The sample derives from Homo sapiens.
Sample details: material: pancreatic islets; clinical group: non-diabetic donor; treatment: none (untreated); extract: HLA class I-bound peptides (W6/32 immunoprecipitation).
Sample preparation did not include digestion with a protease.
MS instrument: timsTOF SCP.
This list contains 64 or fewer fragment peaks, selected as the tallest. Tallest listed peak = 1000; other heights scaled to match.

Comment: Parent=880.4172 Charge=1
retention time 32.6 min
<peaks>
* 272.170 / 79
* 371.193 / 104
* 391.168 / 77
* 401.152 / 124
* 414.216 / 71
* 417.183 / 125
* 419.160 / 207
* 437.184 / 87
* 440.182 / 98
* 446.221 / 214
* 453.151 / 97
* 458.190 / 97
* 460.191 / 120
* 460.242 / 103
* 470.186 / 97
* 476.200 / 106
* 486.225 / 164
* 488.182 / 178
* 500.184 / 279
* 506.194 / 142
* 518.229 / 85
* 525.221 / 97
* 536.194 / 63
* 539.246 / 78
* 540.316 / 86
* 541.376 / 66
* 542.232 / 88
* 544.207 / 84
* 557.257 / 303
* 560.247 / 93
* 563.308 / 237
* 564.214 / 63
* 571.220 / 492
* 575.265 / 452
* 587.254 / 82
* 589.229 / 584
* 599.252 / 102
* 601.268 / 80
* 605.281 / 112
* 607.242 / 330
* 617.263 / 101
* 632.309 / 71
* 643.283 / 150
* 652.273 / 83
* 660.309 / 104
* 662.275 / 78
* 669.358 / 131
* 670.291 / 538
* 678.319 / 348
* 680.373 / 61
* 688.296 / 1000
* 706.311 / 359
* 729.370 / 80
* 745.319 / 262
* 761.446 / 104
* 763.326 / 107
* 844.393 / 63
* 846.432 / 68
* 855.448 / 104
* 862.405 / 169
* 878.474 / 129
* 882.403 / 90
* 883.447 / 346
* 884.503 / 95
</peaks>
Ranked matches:
1) AMDTSTVGV (prob. 99%)
PTMs: none | Molecular formula: C35H61N9O15S | Calculated mass: 879.4008 Da | Error: +10.4 ppm | Cleavages seen: 7 of 8 | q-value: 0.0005 | Protein's organism: Homo sapiens
Fragment matches: a4 at 391.168, b4-H2O at 401.152, b4 at 419.160, b5-H2O at 488.182, b5 at 506.194, y6 at 563.308, b6-H2O at 589.229, b6 at 607.242, y7-H2O at 660.309, y7 at 678.319, b7-H2O at 688.296, b7 at 706.311, b8-H2O at 745.319, b8 at 763.326, parent-H2O at 862.405